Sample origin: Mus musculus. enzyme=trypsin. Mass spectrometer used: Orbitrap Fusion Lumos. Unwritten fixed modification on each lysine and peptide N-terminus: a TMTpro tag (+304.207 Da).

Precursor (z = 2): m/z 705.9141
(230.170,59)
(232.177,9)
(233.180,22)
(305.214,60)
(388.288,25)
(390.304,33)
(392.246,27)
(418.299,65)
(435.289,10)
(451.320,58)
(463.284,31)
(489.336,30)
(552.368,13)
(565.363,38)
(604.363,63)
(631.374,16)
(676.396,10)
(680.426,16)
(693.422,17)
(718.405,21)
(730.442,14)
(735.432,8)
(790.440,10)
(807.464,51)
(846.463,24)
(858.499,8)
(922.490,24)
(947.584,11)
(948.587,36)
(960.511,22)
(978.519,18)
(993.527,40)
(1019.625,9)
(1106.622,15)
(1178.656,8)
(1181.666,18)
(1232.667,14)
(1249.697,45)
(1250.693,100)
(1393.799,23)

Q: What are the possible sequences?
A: LADNQNK, 99%

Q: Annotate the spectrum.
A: 305.214 (cleaved tag) | 390.304 (a1) | 418.299 (b1) | 451.320 (y1) | 489.336 (b2) | 565.363 (y2) | 604.363 (b3) | 676.396 (y3-NH3) | 693.422 (y3) | 718.405 (b4) | 790.440 (y4-NH3) | 807.464 (y4) | 846.463 (b5) | 922.490 (y5) | 960.511 (b6) | 993.527 (y6)

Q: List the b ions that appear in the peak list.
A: b1, b2, b3, b4, b5 and b6.